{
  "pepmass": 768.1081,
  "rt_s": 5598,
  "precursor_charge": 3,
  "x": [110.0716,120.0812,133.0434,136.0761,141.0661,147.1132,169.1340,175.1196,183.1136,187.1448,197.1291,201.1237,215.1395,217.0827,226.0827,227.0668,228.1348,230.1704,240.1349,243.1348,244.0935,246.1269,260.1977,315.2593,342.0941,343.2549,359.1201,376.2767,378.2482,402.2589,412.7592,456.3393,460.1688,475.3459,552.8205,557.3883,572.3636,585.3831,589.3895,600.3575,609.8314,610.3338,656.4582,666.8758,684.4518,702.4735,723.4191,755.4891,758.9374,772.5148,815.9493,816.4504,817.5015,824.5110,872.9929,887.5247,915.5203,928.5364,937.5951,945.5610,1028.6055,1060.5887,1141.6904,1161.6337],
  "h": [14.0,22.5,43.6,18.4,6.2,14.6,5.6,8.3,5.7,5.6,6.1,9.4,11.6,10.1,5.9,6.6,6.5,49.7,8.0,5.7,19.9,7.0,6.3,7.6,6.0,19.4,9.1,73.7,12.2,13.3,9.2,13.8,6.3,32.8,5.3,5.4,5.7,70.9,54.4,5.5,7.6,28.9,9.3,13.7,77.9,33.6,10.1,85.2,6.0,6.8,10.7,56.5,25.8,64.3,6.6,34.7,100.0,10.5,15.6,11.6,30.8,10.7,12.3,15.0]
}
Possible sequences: {"(+229.16)-ILEVAC(+57.02)IITDQDLNVK(+229.16)": "high, 99%"}
Elemental formula: C96[13C]8H178N22[15N]2O31S
Mass error: +0.2 ppm
Protein match: Probable oligoribonuclease (CG10214, Q9VCI0)
Taxon: Drosophila melanogaster
Precursor neutral mass: 2301.302 Da
Order not fixed by the main ion series: none
Ion assignments:
915.52,b6
755.49,b5
684.45,b4
376.28,y1
585.38,b3
589.39,y3
230.17,intact tag
133.04,Imm-C(cam)
887.52,a6
702.47,y4
475.35,y2
1028.61,b7
817.50,y5
244.09,int. DQ
343.25,b1
1161.63,y8
456.34,b2
1141.69,b8
945.56,y6
215.14,int. IT
1060.59,y7
928.54,y6-NH3
217.08,int. TD
656.46,a4
359.12,int. DQD
315.26,a1
228.13,int. LN
460.17,int. TDQD
197.13,int. IT-H2O
572.36,y3-NH3
243.13,int. LE
187.14,int. IT-CO
557.39,a3

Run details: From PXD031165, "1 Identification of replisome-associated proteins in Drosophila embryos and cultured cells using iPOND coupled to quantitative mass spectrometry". The sample under study is from Drosophila melanogaster. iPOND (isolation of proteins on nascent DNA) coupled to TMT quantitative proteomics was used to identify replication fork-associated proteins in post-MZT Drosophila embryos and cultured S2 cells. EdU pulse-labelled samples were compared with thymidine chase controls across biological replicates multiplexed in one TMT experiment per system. The protein sample was treated with trypsin for digestion. Acquired with HCD fragmentation.